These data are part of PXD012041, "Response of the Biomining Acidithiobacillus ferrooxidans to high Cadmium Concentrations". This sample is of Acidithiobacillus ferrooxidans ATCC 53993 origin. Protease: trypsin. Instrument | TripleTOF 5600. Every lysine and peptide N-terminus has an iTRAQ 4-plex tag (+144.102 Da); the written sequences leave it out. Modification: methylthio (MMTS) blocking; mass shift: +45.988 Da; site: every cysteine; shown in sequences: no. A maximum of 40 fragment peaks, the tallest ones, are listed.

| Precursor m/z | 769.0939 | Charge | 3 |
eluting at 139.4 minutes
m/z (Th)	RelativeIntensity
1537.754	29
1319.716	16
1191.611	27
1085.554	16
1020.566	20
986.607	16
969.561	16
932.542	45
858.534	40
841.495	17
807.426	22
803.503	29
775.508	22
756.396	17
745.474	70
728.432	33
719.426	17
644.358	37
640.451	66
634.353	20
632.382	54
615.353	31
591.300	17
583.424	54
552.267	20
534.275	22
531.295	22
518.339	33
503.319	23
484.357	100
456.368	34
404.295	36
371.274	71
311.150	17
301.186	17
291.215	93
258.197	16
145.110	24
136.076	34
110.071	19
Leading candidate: LLLVGYESGDQQILNNIK
Reliability: near certain
PTMs: only the fixed ones
Error: -14.5 ppm
Matched intensity: 65%
Measured neutral mass: 2304.260 Da
Ions assigned:
- 136.076: imm Y
- 145.110: intact tag
- 258.197: b1
- 291.215: y1
- 371.274: b2
- 404.295: y2
- 456.368: a3
- 484.357: b3
- 518.339: y3
- 583.424: b4
- 615.353: y9^2
- 632.382: y4
- 640.451: b5
- 728.432: y5-17
- 745.474: y5
- 803.503: b6
- 932.542: b7
- 986.607: y7
- 1319.716: b11